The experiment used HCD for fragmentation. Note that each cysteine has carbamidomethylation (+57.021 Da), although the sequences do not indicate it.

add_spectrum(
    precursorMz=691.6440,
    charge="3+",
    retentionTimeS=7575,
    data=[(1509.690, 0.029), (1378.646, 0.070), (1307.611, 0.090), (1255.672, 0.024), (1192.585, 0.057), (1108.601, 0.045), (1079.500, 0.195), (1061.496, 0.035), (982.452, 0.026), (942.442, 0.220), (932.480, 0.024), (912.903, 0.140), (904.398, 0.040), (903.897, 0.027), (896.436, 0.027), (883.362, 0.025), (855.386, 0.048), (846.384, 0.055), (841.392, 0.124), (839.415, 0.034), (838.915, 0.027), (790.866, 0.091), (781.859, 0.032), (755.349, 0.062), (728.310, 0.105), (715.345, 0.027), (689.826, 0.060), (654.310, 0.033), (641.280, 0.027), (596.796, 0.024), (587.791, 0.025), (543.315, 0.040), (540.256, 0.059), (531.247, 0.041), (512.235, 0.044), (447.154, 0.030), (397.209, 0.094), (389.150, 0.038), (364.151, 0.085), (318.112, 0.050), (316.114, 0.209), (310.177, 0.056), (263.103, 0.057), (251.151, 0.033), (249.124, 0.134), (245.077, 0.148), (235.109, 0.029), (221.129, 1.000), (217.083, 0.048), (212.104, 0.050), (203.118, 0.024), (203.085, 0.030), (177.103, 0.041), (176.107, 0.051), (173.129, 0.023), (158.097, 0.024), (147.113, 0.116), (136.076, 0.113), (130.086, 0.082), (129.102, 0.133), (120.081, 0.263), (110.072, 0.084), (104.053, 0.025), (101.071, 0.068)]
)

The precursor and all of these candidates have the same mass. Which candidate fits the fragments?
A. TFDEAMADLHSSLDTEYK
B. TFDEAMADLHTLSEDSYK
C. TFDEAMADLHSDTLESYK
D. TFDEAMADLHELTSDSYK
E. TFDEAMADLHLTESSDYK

B

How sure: 99%
Peak identities:
104.05 imm(M)
110.07 imm(H)
120.08 imm(F)
129.10 y1-H2O
130.09 y1-NH3
136.08 imm(Y)
147.11 y1
203.09 internal AM
217.08 internal SE
221.13 a2
235.11 internal FD-CO
245.08 internal DE
249.12 b2
251.15 internal LH
263.10 internal FD
310.18 y2
316.11 internal DEA
318.11 internal MAD
364.15 b3
389.15 internal AMAD
397.21 y3
447.15 internal DEAM
512.24 y4
531.25 y9-H2O++
540.26 y9++
587.79 y10-H2O++
596.80 y10++
641.28 y5
654.31 y11++
689.83 y12++
728.31 y6
755.35 y13++
781.86 y14-H2O++
790.87 y14++
841.39 y7
846.38 y15-H2O++
855.39 y15++
903.90 y16-H2O++
904.40 y16-H2O++ isotope
912.90 y16++
942.44 y8
1061.50 y9-H2O
1079.50 y9
1192.59 y10
1307.61 y11
1378.65 y12
1509.69 y13